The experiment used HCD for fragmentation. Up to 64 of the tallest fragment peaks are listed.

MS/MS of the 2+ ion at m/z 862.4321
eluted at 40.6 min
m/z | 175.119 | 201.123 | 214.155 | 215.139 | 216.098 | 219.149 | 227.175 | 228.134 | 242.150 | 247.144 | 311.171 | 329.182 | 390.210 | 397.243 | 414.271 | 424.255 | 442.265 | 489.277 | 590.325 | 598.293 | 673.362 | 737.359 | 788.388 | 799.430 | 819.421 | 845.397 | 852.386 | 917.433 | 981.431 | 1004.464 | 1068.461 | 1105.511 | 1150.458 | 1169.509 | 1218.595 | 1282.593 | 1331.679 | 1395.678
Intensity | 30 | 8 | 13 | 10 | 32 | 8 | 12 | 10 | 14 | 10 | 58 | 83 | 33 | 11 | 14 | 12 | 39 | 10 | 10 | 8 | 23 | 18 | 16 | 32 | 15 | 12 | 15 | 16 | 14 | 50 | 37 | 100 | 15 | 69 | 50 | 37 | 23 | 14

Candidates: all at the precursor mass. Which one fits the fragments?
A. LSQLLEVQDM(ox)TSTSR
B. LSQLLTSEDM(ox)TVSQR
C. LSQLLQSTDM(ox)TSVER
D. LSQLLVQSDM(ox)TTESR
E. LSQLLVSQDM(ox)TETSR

The answer is LSQLLTSEDM(ox)TVSQR, option B.

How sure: 0.99
Identified fragments: 175.119 [y1], 390.210 [y3], 489.277 [y4], 590.325 [y5], 737.359 [y6], 852.386 [y7], 981.431 [y8], 1068.461 [y9], 1169.509 [y10], 1282.593 [y11], 1395.678 [y12], 201.123 [b2], 329.182 [b3], 442.265 [b4], 673.362 [y6-CH4SO], 788.388 [y7-CH4SO], 917.433 [y8-CH4SO], 1004.464 [y9-CH4SO], 1105.511 [y10-CH4SO], 1218.595 [y11-CH4SO], 1331.679 [y12-CH4SO], 311.171 [b3-H2O], 424.255 [b4-H2O], 414.271 [a4], 214.155 [QL-CO internal], 215.139 [LT internal], 216.098 [SQ internal], 227.175 [LL internal], 242.150 [QL internal]